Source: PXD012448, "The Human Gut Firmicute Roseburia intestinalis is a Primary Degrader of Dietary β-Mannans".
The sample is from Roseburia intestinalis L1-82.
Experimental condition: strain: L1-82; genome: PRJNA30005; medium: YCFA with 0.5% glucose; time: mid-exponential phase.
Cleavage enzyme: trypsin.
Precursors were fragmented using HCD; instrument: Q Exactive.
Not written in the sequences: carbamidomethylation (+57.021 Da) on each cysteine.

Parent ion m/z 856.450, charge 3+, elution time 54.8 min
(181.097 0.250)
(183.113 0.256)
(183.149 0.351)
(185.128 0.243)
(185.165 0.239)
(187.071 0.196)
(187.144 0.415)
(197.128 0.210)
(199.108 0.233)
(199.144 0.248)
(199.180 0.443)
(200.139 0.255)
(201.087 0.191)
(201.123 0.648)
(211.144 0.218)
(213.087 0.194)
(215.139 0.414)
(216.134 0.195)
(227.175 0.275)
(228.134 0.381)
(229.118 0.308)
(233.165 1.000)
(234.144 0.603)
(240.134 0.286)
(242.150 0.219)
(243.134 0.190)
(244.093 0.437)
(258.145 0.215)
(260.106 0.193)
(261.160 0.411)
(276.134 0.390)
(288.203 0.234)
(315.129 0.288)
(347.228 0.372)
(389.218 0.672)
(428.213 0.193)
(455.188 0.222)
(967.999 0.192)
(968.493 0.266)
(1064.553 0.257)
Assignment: LFQMINEAIDLSKESSDISVISK
Conf.: 90%
Other possibilities: nothing close
Mods: none | Chemical formula: C112H187N27O39S | Calculated mass: 2566.3200 Da | Matched intensity: 38% | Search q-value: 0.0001 | Observed mass: 2566.328 Da | Stretches of unproven order: L1-F2, M4-I5, N6-K13, E14-V20, S22-K23
Ions assigned:
- y4-NH3++, 215.14
- y2-H2O, 216.13
- a2, 233.17
- y2, 234.14
- b2, 261.16
- int NEA, 315.13
- y3, 347.23
- b3, 389.22
- int INEA, 428.21
- y18++, 968.00
- y18++ iso1, 968.49
- y10, 1064.55